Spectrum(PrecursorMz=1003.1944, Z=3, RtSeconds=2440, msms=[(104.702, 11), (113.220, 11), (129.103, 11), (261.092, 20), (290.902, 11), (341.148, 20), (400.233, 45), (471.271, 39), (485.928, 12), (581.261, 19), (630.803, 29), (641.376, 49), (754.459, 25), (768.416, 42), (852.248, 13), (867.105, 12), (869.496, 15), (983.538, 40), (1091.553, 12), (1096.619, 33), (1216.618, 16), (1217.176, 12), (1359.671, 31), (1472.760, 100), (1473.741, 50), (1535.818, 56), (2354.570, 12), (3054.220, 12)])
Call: METTLDEQGRVVIPQDVLNDLGLAPGAR - 90%
Mods: none | Formula: C128H215N37O44S | Calculated mass: 3006.5444 Da | Mass error: +5.6 ppm | Intensity explained: 74% | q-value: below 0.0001 | Order not fixed by the main ion series: M1-E2, T3-R10, P14-V17, G22-L23, P25-R28
Fragment annotation:
b2 261.092
PQD internal 341.148
y4 400.233
y5 471.271
b10^2 581.261
b11^2 630.803
y7 641.376
y8 754.459
y15^2 768.416
y9 869.496
y10 983.538
y11 1096.619
b12 1359.671
b13 1472.760
y15 1535.818

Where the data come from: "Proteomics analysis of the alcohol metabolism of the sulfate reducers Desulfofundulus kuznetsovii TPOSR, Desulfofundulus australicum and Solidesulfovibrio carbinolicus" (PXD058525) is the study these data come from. Conditions of this sample: material: cells; genotype: wild type; treatment: electron donor: ethanol; dose: 20 mM; medium: sulfate basal medium with cobalt and vitamin B12; time: mid-exponential phase. Digested with trypsin. For these measurements the instrument was Orbitrap Exploris 480 and fragmentation was done by HCD.